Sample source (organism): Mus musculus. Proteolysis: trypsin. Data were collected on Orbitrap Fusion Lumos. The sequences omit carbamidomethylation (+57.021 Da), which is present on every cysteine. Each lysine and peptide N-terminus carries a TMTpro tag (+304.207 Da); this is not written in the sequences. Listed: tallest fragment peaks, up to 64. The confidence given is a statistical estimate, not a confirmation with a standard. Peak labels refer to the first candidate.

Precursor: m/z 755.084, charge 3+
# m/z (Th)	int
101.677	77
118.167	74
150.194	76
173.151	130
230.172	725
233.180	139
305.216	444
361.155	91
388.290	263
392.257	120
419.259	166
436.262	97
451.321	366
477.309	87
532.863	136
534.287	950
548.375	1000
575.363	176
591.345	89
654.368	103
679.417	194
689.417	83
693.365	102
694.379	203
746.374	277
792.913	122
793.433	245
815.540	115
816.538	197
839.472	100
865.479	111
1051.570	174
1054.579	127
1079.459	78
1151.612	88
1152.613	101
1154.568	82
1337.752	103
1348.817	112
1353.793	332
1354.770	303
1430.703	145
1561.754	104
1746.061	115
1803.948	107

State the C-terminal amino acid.
Lysine (K).

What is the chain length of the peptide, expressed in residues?
11 amino acid residues.

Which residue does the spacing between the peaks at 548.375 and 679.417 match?
The step is 131.042; methionine (M) has residue mass 131.040 and matches it.

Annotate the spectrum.
  305.216 tag ion
  419.259 b1
  451.321 y1
  534.287 b2
  548.375 y2
  679.417 y3
  746.374 b4
  792.913 b8^2+
  865.479 y9^2+

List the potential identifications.
* NDPDKEYNMPK	0.99

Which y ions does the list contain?
y1, y2, y3 and y9.